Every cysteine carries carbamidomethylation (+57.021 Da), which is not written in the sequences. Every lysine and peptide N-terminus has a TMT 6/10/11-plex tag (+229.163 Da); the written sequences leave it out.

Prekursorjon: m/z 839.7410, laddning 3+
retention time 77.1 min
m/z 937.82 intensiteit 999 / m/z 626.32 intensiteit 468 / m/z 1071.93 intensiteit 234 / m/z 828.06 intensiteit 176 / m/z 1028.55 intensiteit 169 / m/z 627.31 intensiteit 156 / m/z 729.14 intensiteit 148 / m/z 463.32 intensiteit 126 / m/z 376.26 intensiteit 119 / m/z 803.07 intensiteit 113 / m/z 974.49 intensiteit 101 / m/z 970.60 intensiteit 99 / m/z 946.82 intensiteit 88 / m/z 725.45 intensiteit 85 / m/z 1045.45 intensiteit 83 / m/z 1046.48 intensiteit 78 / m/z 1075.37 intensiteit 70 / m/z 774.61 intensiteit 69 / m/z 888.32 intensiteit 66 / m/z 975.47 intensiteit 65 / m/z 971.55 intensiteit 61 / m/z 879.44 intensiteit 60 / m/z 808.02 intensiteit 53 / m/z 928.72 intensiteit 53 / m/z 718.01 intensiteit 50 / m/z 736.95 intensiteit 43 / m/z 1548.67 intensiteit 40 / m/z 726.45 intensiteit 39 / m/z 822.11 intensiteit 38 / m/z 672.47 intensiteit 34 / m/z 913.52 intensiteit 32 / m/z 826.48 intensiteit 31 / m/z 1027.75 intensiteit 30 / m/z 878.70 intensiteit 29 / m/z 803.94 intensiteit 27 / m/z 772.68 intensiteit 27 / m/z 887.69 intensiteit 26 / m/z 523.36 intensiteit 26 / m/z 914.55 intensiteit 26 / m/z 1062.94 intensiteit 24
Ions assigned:
y1: 376.26
y2: 463.32
y3: 626.32
y4: 725.45
y5: 826.48
y6: 913.52
y7: 970.60
y12^2: 736.95
y13^2: 772.68
y14^2: 822.11
b6: 974.49
b7: 1045.45
b11^2: 718.01
b12^2: 774.61
b13^2: 803.07
b16^2: 946.82
b18^2: 1071.93
b16-H2O^2: 937.82
y3+i: 627.31
y4+i: 726.45
y7+i: 971.55
b6+i: 975.47
Ranking:
1. EEEEEVAGGDCIGSTVYSK: 99%
Mods: only the fixed ones
Elemental formula: C100[13C]8H171N23[15N]2O41S
Intensity explained: 73%
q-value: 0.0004
Protein: Protein SAAL1 (SAAL1, Q96ER3)
Location: 15-33
Neutral mass: 2516.201 Da
Residues the ladder does not order: E1-E5, G8-C11

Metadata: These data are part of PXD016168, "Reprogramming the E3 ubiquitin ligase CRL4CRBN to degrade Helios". Source species: Homo sapiens. Conditions of this sample: run type: fraction series; strain: Jurkat; material: cells; health: T-cell acute lymphoblastic leukemia cell line; time: 4 hours; tmt channels: vehicle (DMSO) x3, ALV1 1 µM, ALV2 1 µM; fraction: 2. The digest was prepared with trypsin. Acquired on Orbitrap Fusion Lumos with CID. Expect fragment mass errors of up to 0.5 m/z.